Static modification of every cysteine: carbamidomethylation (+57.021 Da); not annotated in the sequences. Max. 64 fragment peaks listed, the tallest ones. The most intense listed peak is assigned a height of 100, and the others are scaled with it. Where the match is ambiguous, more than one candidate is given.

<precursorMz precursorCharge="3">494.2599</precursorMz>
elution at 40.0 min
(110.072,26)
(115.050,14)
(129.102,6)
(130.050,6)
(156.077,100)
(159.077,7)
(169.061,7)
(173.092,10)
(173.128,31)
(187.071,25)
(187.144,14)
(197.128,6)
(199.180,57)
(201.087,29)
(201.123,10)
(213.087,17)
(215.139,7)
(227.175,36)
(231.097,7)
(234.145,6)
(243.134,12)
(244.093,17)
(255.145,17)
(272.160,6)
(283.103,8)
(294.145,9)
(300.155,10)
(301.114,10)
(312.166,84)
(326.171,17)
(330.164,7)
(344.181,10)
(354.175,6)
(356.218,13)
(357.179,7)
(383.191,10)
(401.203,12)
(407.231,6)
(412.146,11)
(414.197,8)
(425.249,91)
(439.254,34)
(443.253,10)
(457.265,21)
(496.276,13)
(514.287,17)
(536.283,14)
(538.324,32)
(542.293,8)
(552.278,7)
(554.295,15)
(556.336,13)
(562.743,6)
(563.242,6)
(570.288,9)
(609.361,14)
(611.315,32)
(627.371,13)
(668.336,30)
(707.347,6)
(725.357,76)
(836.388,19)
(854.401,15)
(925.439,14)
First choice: IIETVAEGGGELGVH
Probability correct: 99%
Close rivals: n/a
Molecular formula: C64H105N17O23 | Theoretical neutral mass: 1479.7569 Da | Precursor error: +0.6 ppm | Intensity explained: 87% | Organism: Homo sapiens | Residues whose order the peaks leave open: none
Explained peaks: 110.07 [Imm-H]; 115.05 [internal GG]; 156.08 [y1]; 159.08 [internal EG-CO]; 169.06 [internal EG-H2O]; 173.09 [internal AE-CO]; 173.13 [internal TV-CO]; 187.07 [internal EG]; 199.18 [a2]; 201.09 [internal AE]; 201.12 [internal TV]; 213.09 [internal ET-H2O]; 215.14 [internal IE-CO]; 227.18 [b2]; 231.10 [internal ET]; 243.13 [internal IE]; 244.09 [internal EGG]; 255.15 [y2]; 272.16 [internal TVA]; 300.16 [internal VAE]; 301.11 [internal EGGG]; 312.17 [y3]; 326.17 [internal IET-H2O]; 330.16 [internal ETV]; 344.18 [internal IET]; 354.18 [y8-H2O++]; 356.22 [b3]; 357.18 [internal VAEG]; 401.20 [internal ETVA]; 425.25 [y4]; 439.25 [b4-H2O]; 443.25 [internal IETV]; 457.27 [b4]; 536.28 [y5-H2O]; 538.32 [b5-H2O]; 554.30 [y5]; 556.34 [b5]; 609.36 [b6-H2O]; 611.32 [y6]; 627.37 [b6]; 668.34 [y7]; 707.35 [y8-H2O]; 725.36 [y8]; 836.39 [y9-H2O]; 854.40 [y9]; 925.44 [y10]

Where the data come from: Organism of origin: Homo sapiens. The spectra were recorded with HCD fragmentation.